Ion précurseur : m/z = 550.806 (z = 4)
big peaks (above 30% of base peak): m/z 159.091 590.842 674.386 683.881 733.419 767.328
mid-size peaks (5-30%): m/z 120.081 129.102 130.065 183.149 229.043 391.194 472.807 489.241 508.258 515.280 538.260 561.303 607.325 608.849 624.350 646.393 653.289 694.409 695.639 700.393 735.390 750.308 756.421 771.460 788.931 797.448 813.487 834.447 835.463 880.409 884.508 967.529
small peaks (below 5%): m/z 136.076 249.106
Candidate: KFTMVQVWPVRQVRPVTE - 90%
Monoisotopic mass: 2199.1987 Da
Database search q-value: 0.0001
Protein match: V-type proton ATPase catalytic subunit A (ATP6V1A, P38606)
Residues: 202-219
Organism: Homo sapiens
Neutral mass: 2199.195 Da
Ion assignments:
- y10^2, 590.842
- y12^2, 733.419
- y11^2, 683.881
- W immonium, 159.091
- y13^2, 797.448
- y13-NH3^2, 788.931
- b4, 508.258
- b6, 735.390
- b5, 607.325
- F immonium, 120.081
- b7, 834.447
- y6, 700.393
- y8-NH3, 967.529
- y2, 249.106
Probable second peptide in the scan: KFVEGLPINDFSRE, charge 3, m/z 550.95; its peaks: y3 391.194, y4 538.260, b5 561.303, y5 653.289, b6 674.386, y6 767.328, y7 880.409

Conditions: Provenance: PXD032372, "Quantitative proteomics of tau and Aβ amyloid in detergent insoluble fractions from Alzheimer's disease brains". The origin of the sample is Homo sapiens. Conditions of this sample: material: frontal cortex; clinical group: Alzheimer's disease. Digestion was done with Lys-N. Spectra were acquired by HCD fragmentation; the instrument was Orbitrap Eclipse.